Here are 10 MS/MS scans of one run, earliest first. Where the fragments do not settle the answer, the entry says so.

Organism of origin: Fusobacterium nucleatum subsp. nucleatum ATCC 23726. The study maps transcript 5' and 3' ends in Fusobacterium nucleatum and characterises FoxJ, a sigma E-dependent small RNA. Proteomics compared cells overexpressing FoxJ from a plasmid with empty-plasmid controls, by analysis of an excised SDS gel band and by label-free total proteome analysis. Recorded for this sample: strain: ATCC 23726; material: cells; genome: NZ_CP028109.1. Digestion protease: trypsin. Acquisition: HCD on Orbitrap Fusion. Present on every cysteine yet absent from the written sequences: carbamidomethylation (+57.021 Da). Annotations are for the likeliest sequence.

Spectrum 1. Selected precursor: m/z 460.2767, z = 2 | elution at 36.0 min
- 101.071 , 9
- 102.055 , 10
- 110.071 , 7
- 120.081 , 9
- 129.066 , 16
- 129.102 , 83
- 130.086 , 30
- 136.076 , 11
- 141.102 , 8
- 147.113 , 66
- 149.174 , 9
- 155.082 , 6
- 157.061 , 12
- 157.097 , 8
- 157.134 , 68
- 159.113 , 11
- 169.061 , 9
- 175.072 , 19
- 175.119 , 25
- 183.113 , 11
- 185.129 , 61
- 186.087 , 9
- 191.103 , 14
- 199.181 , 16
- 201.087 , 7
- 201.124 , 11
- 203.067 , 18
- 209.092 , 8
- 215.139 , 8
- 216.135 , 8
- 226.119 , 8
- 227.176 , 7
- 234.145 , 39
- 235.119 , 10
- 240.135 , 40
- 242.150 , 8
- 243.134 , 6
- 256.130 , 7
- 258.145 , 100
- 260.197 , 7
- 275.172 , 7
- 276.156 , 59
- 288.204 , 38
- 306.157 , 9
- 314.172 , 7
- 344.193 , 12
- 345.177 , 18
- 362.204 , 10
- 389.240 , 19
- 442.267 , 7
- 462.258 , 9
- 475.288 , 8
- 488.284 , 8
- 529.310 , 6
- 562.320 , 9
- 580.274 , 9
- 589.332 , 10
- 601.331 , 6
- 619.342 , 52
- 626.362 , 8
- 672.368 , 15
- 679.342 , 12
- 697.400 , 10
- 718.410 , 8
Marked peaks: -
Candidates, best first: unknown

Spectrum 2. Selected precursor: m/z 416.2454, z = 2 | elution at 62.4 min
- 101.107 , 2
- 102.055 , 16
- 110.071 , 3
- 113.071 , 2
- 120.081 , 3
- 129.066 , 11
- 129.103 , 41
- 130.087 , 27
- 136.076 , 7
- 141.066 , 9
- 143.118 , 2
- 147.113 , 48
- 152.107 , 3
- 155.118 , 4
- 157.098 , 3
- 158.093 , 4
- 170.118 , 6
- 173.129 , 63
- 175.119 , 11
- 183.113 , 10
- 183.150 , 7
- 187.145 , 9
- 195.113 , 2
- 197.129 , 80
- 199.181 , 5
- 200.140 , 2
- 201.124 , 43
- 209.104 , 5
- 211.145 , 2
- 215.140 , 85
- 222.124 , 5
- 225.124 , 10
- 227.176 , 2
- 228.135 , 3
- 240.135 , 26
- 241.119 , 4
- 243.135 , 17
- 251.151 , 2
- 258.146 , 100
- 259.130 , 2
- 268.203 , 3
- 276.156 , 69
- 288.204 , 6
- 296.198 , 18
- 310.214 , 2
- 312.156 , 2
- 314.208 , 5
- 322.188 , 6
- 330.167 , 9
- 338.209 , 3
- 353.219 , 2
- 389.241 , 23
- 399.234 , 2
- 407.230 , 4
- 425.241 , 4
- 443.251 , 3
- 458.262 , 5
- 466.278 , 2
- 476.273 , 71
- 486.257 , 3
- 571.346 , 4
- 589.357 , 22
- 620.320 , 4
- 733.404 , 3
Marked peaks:
101.107 → immonium K
102.055 → a1
129.103 → y1-H2O
130.087 → y1-NH3
147.113 → y1
173.129 → int. LS-CO
183.113 → int. LS-H2O
199.181 → int. IL-CO
201.124 → int. LS
215.140 → a2
225.124 → b2-H2O
227.176 → int. IL
243.135 → b2
258.146 → y2-H2O
259.130 → y2-NH3
276.156 → y2
296.198 → int. ILS-H2O
312.156 → int. SLE-H2O
314.208 → int. ILS
330.167 → int. SLE
338.209 → b3-H2O
389.241 → y3
425.241 → b4-H2O
443.251 → b4
458.262 → y4-H2O
476.273 → y4
571.346 → y5-H2O
589.357 → y5
Candidates, best first: {"EILSLEK": 0.30, "ELLSIEK": 0.30, "EIISIEK": 0.30}

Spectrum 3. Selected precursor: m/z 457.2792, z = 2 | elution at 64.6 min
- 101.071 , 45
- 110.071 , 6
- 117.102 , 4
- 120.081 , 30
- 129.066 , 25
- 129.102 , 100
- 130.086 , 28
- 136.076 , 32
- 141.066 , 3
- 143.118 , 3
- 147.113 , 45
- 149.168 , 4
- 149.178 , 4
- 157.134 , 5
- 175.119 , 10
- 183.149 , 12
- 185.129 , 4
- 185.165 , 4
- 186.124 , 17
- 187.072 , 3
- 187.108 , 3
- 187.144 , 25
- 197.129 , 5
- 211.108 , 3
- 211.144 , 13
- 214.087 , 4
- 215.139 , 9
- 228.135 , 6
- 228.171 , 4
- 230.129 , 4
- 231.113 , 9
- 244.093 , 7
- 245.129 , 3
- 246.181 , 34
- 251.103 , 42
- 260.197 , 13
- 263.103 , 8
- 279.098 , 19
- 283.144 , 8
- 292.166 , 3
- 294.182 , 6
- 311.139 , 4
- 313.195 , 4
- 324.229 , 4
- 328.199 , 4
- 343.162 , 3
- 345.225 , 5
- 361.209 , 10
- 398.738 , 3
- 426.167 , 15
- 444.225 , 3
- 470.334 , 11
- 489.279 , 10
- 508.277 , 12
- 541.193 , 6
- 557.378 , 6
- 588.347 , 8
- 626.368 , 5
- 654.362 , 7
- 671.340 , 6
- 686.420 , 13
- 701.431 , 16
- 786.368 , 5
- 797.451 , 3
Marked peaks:
101.071 → immonium Q
175.119 → y1
211.108 → b2-NH3
228.135 → b2
328.199 → y3-NH3
345.225 → y3
398.738 → y7-H2O^2
557.378 → y5
686.420 → y6
797.451 → y7-NH3
Candidates, best first: {"VQEVLGLR": 0.25, "KMSPIPLK": 0.10}
Probable co-eluting peptide: GADYFDVK [z=2] - b2 129.066, y1 147.113, b3 244.093, y2 246.181, y3 361.209, y4 508.277, y5 671.340, y6 786.368

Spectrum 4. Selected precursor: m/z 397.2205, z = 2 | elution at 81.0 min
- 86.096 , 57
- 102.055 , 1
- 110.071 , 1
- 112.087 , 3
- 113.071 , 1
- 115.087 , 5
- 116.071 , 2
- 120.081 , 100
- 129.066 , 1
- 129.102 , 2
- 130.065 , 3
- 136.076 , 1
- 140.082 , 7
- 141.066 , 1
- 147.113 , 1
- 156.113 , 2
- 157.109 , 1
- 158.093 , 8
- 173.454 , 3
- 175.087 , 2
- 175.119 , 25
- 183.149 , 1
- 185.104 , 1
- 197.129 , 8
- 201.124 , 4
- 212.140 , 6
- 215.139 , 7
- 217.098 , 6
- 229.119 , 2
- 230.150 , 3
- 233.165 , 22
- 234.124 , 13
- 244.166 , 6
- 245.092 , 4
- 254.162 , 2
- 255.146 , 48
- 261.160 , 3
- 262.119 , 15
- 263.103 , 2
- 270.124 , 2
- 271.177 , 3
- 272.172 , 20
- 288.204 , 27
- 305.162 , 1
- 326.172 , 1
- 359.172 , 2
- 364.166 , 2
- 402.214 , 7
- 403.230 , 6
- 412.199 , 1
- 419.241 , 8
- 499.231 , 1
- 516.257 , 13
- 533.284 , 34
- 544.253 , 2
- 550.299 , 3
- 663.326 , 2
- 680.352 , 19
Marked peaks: -
Candidates, best first: none found

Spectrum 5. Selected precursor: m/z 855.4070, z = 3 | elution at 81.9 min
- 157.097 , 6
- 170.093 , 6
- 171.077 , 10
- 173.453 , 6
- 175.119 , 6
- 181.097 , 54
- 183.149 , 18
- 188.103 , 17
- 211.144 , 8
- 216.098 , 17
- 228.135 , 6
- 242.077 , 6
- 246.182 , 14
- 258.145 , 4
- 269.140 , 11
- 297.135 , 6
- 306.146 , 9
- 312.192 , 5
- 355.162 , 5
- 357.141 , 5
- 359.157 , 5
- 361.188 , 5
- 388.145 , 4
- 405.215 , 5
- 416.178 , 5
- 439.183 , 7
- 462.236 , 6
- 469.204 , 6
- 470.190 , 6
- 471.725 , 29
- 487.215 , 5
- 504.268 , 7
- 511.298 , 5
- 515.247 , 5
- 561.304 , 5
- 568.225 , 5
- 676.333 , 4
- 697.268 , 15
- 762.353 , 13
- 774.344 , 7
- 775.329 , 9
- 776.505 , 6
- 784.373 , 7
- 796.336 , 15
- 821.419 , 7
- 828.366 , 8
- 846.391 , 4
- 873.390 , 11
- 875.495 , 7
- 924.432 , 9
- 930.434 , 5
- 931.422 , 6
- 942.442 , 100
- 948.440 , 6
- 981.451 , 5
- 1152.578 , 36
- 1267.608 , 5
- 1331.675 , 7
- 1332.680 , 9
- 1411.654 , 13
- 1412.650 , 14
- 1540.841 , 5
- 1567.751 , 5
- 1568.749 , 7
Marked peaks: -
Candidates, best first: not identified

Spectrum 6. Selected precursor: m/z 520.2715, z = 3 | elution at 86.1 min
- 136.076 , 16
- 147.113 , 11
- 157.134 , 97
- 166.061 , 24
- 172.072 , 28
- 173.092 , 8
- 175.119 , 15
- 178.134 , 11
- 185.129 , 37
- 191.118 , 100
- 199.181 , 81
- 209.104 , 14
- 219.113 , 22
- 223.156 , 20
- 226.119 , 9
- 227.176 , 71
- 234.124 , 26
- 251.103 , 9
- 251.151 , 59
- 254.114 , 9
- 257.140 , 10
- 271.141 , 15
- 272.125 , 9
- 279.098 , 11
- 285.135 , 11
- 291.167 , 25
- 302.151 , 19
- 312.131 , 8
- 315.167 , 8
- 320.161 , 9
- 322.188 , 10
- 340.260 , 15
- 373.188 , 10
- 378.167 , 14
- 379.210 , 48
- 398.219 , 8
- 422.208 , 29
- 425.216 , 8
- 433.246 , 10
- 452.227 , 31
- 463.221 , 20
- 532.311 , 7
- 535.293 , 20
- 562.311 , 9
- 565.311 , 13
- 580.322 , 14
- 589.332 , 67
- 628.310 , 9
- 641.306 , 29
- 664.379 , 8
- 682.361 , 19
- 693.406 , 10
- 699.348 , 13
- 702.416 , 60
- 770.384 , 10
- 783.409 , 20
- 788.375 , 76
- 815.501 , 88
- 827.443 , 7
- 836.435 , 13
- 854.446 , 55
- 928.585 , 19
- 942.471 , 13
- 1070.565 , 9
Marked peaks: -
Candidates, best first: no peptide assigned
Several fragments fit a peptide of similar m/z: AIATFLMGSK [z=2] - y1 147.113, b2 185.129, y3 291.167, y4 422.208, y5 535.293, y6 682.361, y7 783.409, y8 854.446

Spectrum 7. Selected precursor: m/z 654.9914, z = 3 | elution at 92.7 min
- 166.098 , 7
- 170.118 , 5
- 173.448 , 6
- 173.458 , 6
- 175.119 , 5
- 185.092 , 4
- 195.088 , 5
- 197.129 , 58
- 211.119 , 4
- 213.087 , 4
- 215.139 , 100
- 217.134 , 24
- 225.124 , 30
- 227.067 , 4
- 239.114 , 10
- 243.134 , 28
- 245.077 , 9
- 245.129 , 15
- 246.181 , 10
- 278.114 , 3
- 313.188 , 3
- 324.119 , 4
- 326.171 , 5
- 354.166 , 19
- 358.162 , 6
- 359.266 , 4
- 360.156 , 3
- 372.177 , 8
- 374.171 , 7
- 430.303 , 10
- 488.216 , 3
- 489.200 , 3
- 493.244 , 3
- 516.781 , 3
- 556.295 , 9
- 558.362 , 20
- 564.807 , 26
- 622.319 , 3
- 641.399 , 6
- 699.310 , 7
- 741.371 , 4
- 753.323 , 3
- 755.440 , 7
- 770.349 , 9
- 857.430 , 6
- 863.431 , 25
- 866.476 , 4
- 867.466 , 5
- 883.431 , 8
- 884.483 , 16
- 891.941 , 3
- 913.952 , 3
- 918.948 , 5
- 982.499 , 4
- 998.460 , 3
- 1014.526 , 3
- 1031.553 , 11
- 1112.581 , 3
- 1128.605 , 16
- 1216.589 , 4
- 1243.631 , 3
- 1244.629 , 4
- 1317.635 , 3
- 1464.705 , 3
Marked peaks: -
Candidates, best first: no reliable match

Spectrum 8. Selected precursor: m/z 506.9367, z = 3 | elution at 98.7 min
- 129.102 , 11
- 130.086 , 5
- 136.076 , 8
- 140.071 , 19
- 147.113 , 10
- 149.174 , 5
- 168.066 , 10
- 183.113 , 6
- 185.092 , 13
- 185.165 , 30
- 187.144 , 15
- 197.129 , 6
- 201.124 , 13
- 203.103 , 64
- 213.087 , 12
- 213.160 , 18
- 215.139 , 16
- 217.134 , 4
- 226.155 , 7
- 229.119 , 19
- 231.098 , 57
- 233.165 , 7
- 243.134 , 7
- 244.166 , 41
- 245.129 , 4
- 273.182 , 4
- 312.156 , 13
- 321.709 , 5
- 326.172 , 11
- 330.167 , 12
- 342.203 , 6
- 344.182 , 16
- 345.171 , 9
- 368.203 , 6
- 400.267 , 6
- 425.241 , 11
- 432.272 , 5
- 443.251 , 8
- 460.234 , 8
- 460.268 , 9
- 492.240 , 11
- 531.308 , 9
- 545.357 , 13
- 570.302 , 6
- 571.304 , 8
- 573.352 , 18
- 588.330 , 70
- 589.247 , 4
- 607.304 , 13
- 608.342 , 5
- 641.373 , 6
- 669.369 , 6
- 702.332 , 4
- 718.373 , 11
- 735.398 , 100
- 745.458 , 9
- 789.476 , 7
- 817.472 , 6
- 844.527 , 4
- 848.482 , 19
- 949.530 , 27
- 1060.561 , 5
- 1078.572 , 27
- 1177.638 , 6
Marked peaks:
129.102 → y1-H2O
130.086 → y1-NH3
147.113 → y1
226.155 → y2-H2O
244.166 → y2
432.272 → a4
460.268 → b4
545.357 → a5
573.352 → b5
589.247 → y5
702.332 → y6
789.476 → a7
817.472 → b7
Candidates, best first: {"GRVFLPFIDDDPK": 0.90}
Mass error: +0.3 ppm
Source protein: DUF4132 domain-containing protein (HMPREF0397_1478, D5RE43)
Organism: Fusobacterium nucleatum
Probable co-eluting peptide: TEIVETIFGMRPK [z=3] - b2 231.098, b3 344.182, y3 400.267, b4 443.251, y4 531.308, y5 588.330, y6 735.398, y7 848.482, y8 949.530, y9 1078.572, y10 1177.638

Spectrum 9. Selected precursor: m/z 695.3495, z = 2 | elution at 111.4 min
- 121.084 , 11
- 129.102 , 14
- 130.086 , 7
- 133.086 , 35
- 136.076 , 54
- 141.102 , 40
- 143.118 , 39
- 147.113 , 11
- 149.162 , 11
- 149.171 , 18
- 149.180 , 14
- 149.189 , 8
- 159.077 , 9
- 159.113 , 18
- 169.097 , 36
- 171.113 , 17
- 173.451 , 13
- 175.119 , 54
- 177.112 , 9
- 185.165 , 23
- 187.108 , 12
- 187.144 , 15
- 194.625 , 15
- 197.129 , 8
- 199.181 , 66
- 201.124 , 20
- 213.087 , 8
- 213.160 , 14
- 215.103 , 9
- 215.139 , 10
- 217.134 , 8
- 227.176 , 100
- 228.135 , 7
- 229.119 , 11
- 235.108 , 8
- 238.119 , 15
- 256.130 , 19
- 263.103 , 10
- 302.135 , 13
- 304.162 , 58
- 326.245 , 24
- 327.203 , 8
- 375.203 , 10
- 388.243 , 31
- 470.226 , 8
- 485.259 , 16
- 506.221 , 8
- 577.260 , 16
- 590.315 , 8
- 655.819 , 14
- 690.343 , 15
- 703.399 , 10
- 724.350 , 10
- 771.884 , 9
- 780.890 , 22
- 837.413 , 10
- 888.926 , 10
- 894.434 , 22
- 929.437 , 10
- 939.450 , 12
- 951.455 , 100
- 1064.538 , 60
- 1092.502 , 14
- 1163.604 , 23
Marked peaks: -
Candidates, best first: no confident match
Several fragments fit a peptide of similar m/z: LLVLGGFLASDER [z=2] - y1 175.119, b2 227.176, y2 304.162, b3 326.245, y4 506.221, y5 577.260, y6 690.343, y7 837.413, y8 894.434, y9 951.455, y10 1064.538, y11 1163.604

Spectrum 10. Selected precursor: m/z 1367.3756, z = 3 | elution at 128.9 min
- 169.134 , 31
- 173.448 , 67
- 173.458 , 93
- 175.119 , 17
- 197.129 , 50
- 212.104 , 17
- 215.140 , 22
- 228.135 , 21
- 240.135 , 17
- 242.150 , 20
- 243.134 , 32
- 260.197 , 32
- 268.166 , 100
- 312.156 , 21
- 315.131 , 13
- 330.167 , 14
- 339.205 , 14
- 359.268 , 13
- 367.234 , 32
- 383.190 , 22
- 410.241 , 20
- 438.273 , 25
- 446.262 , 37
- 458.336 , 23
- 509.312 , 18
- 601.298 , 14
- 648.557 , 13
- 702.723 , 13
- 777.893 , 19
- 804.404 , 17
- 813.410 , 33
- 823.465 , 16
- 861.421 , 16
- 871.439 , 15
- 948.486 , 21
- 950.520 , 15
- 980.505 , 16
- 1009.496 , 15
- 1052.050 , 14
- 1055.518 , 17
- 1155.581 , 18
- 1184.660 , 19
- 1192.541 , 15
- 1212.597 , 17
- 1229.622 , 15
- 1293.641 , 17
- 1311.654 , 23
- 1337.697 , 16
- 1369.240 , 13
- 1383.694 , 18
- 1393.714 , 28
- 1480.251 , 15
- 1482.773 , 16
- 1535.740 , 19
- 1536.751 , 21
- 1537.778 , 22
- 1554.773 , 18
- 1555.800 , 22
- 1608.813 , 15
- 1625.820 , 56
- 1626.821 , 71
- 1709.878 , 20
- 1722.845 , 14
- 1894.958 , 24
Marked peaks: -
Candidates, best first: no confident match